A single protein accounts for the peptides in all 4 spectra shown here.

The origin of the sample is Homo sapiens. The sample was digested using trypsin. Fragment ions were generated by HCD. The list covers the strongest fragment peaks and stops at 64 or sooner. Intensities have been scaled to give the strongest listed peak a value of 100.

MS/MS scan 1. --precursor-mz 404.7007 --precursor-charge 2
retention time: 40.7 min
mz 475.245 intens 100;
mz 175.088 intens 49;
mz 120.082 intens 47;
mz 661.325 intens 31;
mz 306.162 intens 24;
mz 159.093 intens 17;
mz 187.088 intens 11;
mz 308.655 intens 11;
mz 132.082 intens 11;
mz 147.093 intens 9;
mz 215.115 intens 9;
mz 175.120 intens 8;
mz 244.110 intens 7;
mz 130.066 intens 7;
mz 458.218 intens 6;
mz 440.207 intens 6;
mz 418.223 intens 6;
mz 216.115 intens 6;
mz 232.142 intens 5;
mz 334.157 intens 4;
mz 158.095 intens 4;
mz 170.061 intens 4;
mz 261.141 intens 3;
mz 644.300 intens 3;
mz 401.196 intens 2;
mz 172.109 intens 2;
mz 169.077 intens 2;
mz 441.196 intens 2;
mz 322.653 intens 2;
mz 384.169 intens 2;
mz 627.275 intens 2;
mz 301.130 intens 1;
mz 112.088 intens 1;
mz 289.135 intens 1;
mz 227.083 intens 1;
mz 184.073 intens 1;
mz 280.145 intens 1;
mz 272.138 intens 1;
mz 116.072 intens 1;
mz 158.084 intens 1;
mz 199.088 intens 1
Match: FWGWGR (confidence 99%)
Peak identities:
475.25: y_4
120.08: immonium F
661.33: y_5
306.16: a_2
159.09: immonium W
215.12: y_2-NH3
175.12: y_1
244.11: internal WG
458.22: y_4-NH3
418.22: y_3
216.12: internal WG-CO
232.14: y_2
334.16: b_2
158.10: y_1-NH3
644.30: y_5-NH3
401.20: y_3-NH3
322.65: y_5-NH3²⁺
301.13: internal GWG
112.09: immonium R-NH3

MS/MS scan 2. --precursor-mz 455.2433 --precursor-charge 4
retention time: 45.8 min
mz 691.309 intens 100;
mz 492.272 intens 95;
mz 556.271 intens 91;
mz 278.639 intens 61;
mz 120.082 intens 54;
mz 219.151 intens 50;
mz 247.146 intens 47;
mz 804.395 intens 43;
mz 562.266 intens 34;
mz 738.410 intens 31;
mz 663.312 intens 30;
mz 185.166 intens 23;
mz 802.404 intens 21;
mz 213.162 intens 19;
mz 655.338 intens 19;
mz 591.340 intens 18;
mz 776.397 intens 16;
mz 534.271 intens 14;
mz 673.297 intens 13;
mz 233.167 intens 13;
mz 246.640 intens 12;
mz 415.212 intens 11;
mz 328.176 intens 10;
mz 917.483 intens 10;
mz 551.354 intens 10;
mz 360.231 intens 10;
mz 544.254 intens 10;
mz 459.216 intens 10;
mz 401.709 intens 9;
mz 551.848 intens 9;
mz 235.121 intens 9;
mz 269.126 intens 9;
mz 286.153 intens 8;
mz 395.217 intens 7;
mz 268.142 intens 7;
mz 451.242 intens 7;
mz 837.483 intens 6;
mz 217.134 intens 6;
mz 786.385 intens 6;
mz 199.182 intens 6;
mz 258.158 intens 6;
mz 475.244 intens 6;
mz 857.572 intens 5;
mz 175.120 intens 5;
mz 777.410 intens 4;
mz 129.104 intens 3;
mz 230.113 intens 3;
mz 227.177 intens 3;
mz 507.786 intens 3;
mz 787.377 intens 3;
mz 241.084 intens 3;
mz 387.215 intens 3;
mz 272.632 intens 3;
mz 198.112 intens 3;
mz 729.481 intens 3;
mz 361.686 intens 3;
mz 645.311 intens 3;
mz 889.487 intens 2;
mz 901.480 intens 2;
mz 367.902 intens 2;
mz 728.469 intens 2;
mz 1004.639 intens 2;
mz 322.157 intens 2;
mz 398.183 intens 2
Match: ERFEELLVFVPHM[Oxidation]R (confidence 99%)
Peak identities:
691.31: b_5
492.27: y_4-CH4SO
556.27: y_4
278.64: y_4²⁺
120.08: immonium F
219.15: internal VF-CO
247.15: internal VF
804.40: b_6
562.27: b_4
738.41: y_6-CH4SO
663.31: a_5
185.17: internal LV-CO
802.40: y_6
213.16: internal LV
655.34: y_5
591.34: y_5-CH4SO
776.40: a_6
534.27: a_4
673.30: b_5-H2O
246.64: y_4-CH4SO²⁺
415.21: b_3-H2O
328.18: y_5²⁺
917.48: b_7
360.23: internal LVF
544.25: b_4-H2O
459.22: y_3
401.71: y_6²⁺
235.12: internal PH
269.13: b_2-NH3
286.15: b_2
395.22: y_3-CH4SO
268.14: y_6³⁺
451.24: y_7²⁺
837.48: y_7-CH4SO
786.39: b_6-H2O
199.18: internal LL-CO
258.16: a_2
175.12: y_1
230.11: y_3²⁺
227.18: internal LL
507.79: y_8²⁺
272.63: b_4-H2O²⁺
198.11: y_3-CH4SO²⁺
889.49: a_7
901.48: y_7
322.16: y_2

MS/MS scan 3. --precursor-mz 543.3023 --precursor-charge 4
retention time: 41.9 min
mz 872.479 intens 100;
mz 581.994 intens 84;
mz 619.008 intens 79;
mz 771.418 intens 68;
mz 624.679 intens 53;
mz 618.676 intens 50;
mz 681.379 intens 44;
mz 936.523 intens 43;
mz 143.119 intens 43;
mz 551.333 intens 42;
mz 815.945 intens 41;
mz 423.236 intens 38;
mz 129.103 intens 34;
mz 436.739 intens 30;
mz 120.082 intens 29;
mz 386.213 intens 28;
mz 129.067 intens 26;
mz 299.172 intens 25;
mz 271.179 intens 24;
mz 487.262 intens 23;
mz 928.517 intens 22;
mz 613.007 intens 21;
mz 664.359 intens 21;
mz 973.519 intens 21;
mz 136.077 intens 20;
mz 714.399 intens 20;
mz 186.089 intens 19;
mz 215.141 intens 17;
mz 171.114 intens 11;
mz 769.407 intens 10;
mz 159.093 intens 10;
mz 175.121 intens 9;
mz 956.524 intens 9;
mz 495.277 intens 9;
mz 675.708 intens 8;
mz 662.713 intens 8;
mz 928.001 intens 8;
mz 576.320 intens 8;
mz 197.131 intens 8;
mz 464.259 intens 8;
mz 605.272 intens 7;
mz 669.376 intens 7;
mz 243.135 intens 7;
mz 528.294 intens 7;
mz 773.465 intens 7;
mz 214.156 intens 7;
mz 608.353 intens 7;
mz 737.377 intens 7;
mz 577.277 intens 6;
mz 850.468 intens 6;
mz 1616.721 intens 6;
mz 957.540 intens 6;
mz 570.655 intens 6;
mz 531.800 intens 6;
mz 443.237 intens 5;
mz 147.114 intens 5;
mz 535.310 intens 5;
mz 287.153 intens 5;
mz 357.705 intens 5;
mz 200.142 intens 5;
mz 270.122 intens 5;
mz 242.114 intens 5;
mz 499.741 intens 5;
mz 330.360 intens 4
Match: GAGLQLFRPSGITTGYKTFR (confidence 99%)
Peak identities:
872.48: y_7
581.99: y_15³⁺
771.42: y_6
624.68: y_16³⁺
681.38: y_18³⁺
936.52: y_16²⁺
143.12: internal GL-CO
551.33: y_4
815.95: y_14²⁺
423.24: y_3
436.74: y_7²⁺
120.08: immonium F
386.21: y_6²⁺
129.07: b_2
299.17: b_4
271.18: a_4
487.26: y_8²⁺
664.36: y_12²⁺
973.52: y_8
136.08: immonium Y
714.40: y_5
186.09: b_3
215.14: internal IT
171.11: internal GL
175.12: y_1
495.28: y_13³⁺
928.00: y_16-NH3²⁺
197.13: internal IT-H2O
669.38: b_7-H2O
443.24: y_12³⁺
357.71: y_5²⁺
242.11: internal PSG

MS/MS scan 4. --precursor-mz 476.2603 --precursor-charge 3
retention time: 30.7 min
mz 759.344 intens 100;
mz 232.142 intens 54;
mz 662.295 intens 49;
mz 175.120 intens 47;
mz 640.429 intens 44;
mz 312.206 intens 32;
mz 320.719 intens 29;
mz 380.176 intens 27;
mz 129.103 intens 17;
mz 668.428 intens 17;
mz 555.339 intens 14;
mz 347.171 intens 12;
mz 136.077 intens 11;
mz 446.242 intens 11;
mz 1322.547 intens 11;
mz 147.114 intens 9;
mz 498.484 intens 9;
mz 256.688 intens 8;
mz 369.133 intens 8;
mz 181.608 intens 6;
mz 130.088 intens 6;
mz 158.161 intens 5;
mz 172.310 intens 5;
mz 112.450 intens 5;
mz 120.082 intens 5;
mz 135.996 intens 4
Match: RKAAQLPWEDGR (confidence 99%)
Peak identities:
759.34: y_6
232.14: y_2
662.30: y_5
175.12: y_1
640.43: a_6
380.18: y_6²⁺
668.43: b_6
555.34: b_5
347.17: y_3

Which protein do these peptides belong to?
Beta-1,4-galactosyltransferase 7 (B4GALT7, Q9UBV7).

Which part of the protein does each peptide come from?
RKAAQLPWEDGR (6-17), ERFEELLVFVPHMR (103-116), FWGWGR (221-226), GAGLQLFRPSGITTGYKTFR (237-256).

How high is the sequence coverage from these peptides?
16%, that is 52 of 327 residues.